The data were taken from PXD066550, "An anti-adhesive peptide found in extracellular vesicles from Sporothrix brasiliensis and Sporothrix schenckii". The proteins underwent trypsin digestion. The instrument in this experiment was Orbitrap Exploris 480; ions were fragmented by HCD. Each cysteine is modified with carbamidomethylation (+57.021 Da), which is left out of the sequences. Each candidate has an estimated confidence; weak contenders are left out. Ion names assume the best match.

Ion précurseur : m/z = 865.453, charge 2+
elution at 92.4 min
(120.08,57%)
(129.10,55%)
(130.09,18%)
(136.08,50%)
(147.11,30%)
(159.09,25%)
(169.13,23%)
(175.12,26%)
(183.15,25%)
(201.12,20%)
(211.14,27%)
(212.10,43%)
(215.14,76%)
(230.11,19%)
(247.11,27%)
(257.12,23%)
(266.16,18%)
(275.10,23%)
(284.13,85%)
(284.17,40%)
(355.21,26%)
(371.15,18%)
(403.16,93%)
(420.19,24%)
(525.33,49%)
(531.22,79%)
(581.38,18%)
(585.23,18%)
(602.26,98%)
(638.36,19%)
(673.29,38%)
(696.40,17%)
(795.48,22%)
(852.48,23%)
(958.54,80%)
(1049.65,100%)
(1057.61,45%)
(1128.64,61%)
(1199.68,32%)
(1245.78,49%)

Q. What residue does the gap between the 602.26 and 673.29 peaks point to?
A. Difference 71.03, in line with alanine (A) (residue mass 71.04).

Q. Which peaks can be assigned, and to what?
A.
147.11 → y1 +K
284.17 → y2 +H
355.21 → y3 +A
581.38 → y5 +LL
696.40 → y6 +D
795.48 → y7 +V
958.54 → y8 +Y
1057.61 → y9 +V
1128.64 → y10 +A
1199.68 → y11 +A
275.10 → b2 +(pyro)-QY
403.16 → b3 +Q
531.22 → b4 +Q
602.26 → b5 +A
673.29 → b6 +A
129.10 → y1-H2O
130.09 → y1-NH3
266.16 → y2-H2O
585.23 → b5-NH3
247.11 → a2
257.12 → internal QQ
420.19 → internal YQQ
136.08 → imm Y

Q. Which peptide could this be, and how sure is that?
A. (pyro)-QYQQAAVYVDLLAHK (prob. 99%)

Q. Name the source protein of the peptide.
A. Type I Iterative PKS (SEUCBS140593_010241, A0ABP0D0Q7, Sporothrix eucalyptigena), residues 1618 to 1632.